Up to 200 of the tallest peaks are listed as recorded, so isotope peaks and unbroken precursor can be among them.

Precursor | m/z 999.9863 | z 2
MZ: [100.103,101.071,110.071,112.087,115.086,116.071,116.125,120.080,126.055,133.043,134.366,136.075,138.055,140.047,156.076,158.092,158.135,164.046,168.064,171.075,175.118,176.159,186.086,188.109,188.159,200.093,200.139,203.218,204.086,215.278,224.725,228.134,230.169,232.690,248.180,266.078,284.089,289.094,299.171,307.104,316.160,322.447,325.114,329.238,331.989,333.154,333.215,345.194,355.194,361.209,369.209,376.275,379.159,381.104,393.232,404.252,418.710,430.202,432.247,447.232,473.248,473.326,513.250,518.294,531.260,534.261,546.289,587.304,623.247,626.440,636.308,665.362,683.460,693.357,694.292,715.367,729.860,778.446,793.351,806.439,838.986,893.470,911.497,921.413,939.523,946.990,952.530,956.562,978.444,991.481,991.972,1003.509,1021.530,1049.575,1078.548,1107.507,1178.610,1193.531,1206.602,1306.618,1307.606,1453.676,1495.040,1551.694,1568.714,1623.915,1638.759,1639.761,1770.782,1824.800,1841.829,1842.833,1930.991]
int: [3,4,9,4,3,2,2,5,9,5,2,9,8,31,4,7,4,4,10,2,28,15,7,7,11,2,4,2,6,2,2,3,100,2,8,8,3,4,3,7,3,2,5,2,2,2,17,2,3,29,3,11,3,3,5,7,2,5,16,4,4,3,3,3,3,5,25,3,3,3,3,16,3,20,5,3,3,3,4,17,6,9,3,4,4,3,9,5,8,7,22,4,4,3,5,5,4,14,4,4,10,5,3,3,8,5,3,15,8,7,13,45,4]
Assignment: [TMT6plex]-MANFLSQGQVC[Carbamidomethyl]SNGTR, very high, 99%
Modifications: a TMT 6/10/11-plex tag on the N-terminus and carbamidomethylation on C11 | Formula: C79[13C]4H136N25[15N]O27S2 | Bonds covered: 13 of 15 | Protein: Aldehyde dehydrogenase domain-containing protein (NEMVEDRAFT_v1g192075, A7SPJ4) | Location: 250-265 | Precursor neutral mass: 1997.958 Da | Order taken from the database: N13-T15
Peak labels: [(101.071, "Imm-Q"), (112.087, "Imm-R-17"), (120.080, "Imm-F"), (133.043, "Imm-C(cam)"), (158.092, "y1-17"), (175.118, "y1"), (230.169, "cleaved tag"), (316.160, "y3-17"), (333.154, "int(ANF)"), (333.215, "a1"), (361.209, "b1"), (404.252, "a2"), (430.202, "y4-17"), (432.247, "b2"), (447.232, "y4"), (518.294, "a3"), (534.261, "y5"), (546.289, "b3"), (665.362, "a4"), (693.357, "b4"), (694.292, "y6"), (778.446, "a5"), (793.351, "y7"), (806.439, "b5"), (893.470, "b6"), (921.413, "y8"), (978.444, "y9"), (991.481, "parent-17^2"), (1003.509, "b7-18"), (1021.530, "b7"), (1078.548, "b8"), (1178.610, "a9"), (1193.531, "y11"), (1206.602, "b9"), (1306.618, "y12"), (1453.676, "y13"), (1638.759, "y15")]

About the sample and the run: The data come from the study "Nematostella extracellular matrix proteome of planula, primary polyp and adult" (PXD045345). Taxonomy: Nematostella vectensis. Sample conditions: material: decellularized mesoglea (extracellular matrix). Cleaved with trypsin. Run on Q Exactive.